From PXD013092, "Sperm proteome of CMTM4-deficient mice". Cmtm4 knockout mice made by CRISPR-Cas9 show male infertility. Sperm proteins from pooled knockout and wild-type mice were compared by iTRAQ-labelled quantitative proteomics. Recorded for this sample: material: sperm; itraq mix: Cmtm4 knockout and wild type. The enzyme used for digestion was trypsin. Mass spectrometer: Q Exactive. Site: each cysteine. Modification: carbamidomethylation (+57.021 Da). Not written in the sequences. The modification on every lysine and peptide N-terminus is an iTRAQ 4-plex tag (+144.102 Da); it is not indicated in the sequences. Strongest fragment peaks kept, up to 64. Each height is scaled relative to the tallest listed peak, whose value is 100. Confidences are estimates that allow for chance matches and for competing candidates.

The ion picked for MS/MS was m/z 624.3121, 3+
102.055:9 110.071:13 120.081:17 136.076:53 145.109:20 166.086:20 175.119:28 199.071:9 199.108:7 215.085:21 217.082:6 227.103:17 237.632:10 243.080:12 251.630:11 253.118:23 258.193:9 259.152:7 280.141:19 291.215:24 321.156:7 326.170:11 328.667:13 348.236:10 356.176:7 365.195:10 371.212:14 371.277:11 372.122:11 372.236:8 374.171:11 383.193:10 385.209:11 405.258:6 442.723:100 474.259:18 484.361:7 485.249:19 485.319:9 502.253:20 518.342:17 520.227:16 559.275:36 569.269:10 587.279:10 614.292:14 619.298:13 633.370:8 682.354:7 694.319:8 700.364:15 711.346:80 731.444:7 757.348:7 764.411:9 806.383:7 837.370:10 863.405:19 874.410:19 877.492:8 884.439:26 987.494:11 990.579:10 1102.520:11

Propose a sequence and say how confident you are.
GYHGPLDLYPEFYR
ID confidence: 99%

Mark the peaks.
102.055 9 immonium E
110.071 13 immonium H
120.081 17 immonium F
136.076 53 immonium Y
145.109 20 whole tag
166.086 20 ?
175.119 28 y1
199.071 9 ?
199.108 7 int. PE-CO
215.085 21 ?
217.082 6 ?
227.103 17 int. PE
237.632 10 ?
243.080 12 ?
251.630 11 b3 2+
253.118 23 ?
258.193 9 ?
259.152 7 ?
280.141 19 b4 2+
291.215 24 ?
321.156 7 y2-NH3
326.170 11 int. PLD
328.667 13 b5 2+
348.236 10 ?
356.176 7 y5 2+
365.195 10 b2
371.212 14 ?
371.277 11 ?
372.122 11 ?
372.236 8 ?
374.171 11 int. PEF
383.193 10 int. GPLD
385.209 11 b6 2+
405.258 6 ?
442.723 100 b7 2+
474.259 18 a3
484.361 7 ?
485.249 19 y3
485.319 9 ?
502.253 20 b3
518.342 17 ?
520.227 16 ?
559.275 36 b4
569.269 10 ?
587.279 10 ?
614.292 14 y4
619.298 13 ?
633.370 8 ?
682.354 7 ?
694.319 8 y5-NH3
700.364 15 ?
711.346 80 y5
731.444 7 ?
757.348 7 ?
764.411 9 ?
806.383 7 ?
837.370 10 ?
863.405 19 ?
874.410 19 y6
877.492 8 ?
884.439 26 b7
987.494 11 y7
990.579 10 ?
1102.520 11 y8

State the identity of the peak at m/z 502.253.
m/z 502.253 is b3: the first 3 residues (GYH), charge 1+.

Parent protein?
Alpha-1,2-mannosyltransferase ALG9 (Alg9, Q8VDI9), residues 435 to 448.

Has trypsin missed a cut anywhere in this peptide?
No.

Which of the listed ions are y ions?
y1, y3, y4, y5, y6, y7 and y8.